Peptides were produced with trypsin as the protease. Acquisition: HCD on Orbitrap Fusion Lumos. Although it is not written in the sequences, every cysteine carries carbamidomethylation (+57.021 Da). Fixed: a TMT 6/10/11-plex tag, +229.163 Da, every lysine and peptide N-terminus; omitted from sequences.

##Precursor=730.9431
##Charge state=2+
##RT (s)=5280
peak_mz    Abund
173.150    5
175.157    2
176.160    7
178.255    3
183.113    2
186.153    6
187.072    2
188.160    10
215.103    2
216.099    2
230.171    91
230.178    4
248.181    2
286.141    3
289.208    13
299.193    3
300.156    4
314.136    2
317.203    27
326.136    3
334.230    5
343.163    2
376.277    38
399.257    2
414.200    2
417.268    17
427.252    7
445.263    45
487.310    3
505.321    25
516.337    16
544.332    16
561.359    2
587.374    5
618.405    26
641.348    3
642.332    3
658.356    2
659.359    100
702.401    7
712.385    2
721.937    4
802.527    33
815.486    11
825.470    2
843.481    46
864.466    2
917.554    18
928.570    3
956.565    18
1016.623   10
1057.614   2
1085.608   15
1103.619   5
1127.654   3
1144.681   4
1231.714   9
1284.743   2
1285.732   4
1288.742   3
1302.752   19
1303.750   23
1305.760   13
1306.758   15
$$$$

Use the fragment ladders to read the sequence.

Precursor record: m/z 730.9431 | charge 2+ | neutral mass 1459.872 Da.

y fragments, read from the C-terminus, starting with one water and one proton (19.018):
y1 376.277: +357.259 = K(+229.16)
y2 505.321: +129.044 = E
y3 618.405: +113.084 = L/I
y5 802.527: +184.122 = tentatively A + L/I, order unknown
y6 917.554: +115.027 = D
y7 1016.623: +99.069 = V
y8 1144.681: +128.058 = Q
From the final y ion to the full peptide (MH+): 316.20 = S with the terminal +229.16

b ions in order from the N-terminus, measured from a proton (1.007):
b1 317.203: +316.196 = S with the terminal +229.16
b2 445.263: +128.060 = Q
b3 544.332: +99.069 = V
b4 659.359: +115.027 = D
b6 843.481: +184.122 = tentatively A + L/I, order unknown
b7 956.565: +113.084 = L/I
b8 1085.608: +129.043 = E
Delta (MH+ - H2O - last b): 357.26 = K(+229.16)

Partial sequence: SQVD{184.122}LEK. Read L as L or I.

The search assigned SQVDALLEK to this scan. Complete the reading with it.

AL accounts for the 184.122 gap (calc. 184.121).
The peptide's calculated mass is 1459.865 Da.

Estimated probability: 99%
Annotation: 187.072 internal-DA, 215.103 internal-VD, 230.171 tag ion, 286.141 internal-VDA, 289.208 a1, 300.156 internal-DAL, 317.203 b1, 343.163 internal-QVD, 376.277 y1, 414.200 internal-QVDA, 417.268 a2, 427.252 b2-H2O, 445.263 b2, 487.310 y2-H2O, 505.321 y2, 516.337 a3, 544.332 b3, 618.405 y3, 641.348 b4-H2O, 642.332 b4-NH3, 659.359 b4, 712.385 b5-H2O, 721.937 prec-H2O++, 802.527 y5, 815.486 a6, 825.470 b6-H2O, 843.481 b6, 917.554 y6, 928.570 a7, 956.565 b7, 1016.623 y7, 1057.614 a8, 1085.608 b8, 1127.654 y8-NH3, 1144.681 y8